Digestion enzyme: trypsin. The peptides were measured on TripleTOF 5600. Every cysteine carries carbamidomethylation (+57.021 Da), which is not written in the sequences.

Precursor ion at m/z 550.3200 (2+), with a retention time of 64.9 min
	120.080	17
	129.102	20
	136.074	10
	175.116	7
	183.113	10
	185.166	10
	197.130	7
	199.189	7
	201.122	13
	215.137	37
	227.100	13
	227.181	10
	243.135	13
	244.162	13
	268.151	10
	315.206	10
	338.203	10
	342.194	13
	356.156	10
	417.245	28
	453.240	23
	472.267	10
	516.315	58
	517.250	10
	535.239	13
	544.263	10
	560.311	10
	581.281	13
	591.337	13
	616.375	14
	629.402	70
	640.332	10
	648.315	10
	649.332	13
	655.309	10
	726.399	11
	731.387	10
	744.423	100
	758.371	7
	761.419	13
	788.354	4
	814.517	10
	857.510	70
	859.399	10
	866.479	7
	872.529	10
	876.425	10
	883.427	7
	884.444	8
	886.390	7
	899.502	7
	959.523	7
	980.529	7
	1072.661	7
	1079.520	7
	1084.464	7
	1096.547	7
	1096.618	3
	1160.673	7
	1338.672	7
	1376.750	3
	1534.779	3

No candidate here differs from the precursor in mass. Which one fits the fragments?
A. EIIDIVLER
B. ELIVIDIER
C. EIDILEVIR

A fits best.

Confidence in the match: 99%
Marked peaks:
m/z 175.116: y1
m/z 215.137: a2
m/z 243.135: b2
m/z 315.206: y5++
m/z 338.203: b3-H2O
m/z 417.245: y3
m/z 453.240: b4-H2O
m/z 516.315: y4
m/z 629.402: y5
m/z 744.423: y6
m/z 857.510: y7